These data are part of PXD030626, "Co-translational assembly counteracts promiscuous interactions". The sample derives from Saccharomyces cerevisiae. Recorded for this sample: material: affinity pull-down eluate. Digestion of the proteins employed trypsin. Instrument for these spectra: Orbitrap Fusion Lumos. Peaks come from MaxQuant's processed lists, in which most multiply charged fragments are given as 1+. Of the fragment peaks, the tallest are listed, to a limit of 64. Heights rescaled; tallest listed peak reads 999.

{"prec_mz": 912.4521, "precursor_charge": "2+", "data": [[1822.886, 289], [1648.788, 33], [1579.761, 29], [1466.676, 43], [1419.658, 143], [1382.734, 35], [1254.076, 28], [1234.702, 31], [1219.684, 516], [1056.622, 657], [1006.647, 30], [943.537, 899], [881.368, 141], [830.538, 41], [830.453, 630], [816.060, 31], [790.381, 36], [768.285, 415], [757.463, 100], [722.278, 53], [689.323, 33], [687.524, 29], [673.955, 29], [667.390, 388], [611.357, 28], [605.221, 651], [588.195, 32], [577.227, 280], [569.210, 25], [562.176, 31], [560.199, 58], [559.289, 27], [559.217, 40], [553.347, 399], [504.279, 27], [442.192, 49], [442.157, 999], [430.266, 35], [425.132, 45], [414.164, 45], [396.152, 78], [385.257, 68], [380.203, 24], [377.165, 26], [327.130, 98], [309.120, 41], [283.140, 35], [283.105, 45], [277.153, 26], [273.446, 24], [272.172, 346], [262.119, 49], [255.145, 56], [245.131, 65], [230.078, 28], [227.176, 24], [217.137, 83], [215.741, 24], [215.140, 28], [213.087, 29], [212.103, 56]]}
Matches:
  [Gln->pyro-Glu]-QTNDYYILYNPALPR - confident, 99%
Modified residues: cyclisation to pyroglutamate on the N-terminus | Formula: C85H122N20O25 | Precursor error: +0.4 ppm | Matched intensity: 80% | Cleavages seen: 11 of 14 | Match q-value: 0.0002 | Protein match: General transcriptional corepressor TUP1 (TUP1, P16649) | Observed mass: 1822.890 Da | Order not shown by the fragments: Q1-T2, P11-A12, P14-R15
Labelled peaks: internal-NP at 212.103, b2 at 213.087, internal-IL at 227.176, internal-ND at 230.078, y2-NH3 at 255.145, y2 at 272.172, internal-YI at 277.153, internal-NPA at 283.140, b3-H2O at 309.120, b3 at 327.130, y3 at 385.257, a4 at 414.164, b4-NH3 at 425.132, b4 at 442.157, internal-ILYN at 504.279, y5 at 553.347, a5 at 577.227, b5-NH3 at 588.195, b5 at 605.221, y6 at 667.390, b6 at 768.285, y7 at 830.453, b7 at 881.368, y8 at 943.537, y9 at 1056.622, y10 at 1219.684